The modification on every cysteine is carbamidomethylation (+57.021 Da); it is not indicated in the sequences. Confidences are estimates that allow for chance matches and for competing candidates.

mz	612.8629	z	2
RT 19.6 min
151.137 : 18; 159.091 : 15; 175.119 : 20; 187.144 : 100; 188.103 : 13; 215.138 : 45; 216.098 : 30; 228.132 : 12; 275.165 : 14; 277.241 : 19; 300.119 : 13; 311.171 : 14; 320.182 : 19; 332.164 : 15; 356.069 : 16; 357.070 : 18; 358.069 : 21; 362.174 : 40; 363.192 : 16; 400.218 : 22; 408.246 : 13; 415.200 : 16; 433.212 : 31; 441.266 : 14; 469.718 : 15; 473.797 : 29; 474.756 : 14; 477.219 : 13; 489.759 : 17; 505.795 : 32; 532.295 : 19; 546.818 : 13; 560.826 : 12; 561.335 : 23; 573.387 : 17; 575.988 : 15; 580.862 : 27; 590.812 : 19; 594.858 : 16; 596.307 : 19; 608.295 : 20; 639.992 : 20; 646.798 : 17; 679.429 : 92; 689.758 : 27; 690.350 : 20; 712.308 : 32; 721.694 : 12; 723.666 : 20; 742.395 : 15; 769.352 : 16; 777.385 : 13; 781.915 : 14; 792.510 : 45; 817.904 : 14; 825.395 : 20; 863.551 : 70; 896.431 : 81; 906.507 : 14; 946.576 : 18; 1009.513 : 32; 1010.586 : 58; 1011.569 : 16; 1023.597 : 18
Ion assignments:
m/z 151.137: y(1)
m/z 679.429: y(7)
m/z 792.510: y(8)
m/z 863.551: y(9)
m/z 1010.586: y(10)
m/z 505.795: y(10)^2
m/z 215.138: b(2)
m/z 362.174: b(3)
m/z 433.212: b(4)
m/z 690.350: b(7)
m/z 473.797: y(10)-CH4SO^2
m/z 415.200: b(4)-H2O
m/z 187.144: a(2)
m/z 580.862: precursor-CH4SO^2
m/z 332.164: LM(+15.99)A internal
First choice: TLM(+15.99)ALGSLAVTK(+4.03) [99%]
Elemental formula: C53H93[2H]4N13O17S; Calculated mass: 1223.7097 Da; Explained intensity: 41%; Source protein: Transgelin (TAGLN, Q01995); Protein positions: 129-140; Organism: Homo sapiens; Order not shown by the fragments: T1-L2, G6-S7, L8-T11

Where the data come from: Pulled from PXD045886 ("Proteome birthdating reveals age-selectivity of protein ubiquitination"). Sample from Homo sapiens. Protein cleavage by trypsin. Acquisition details: instrument Orbitrap Fusion Lumos, fragmentation HCD.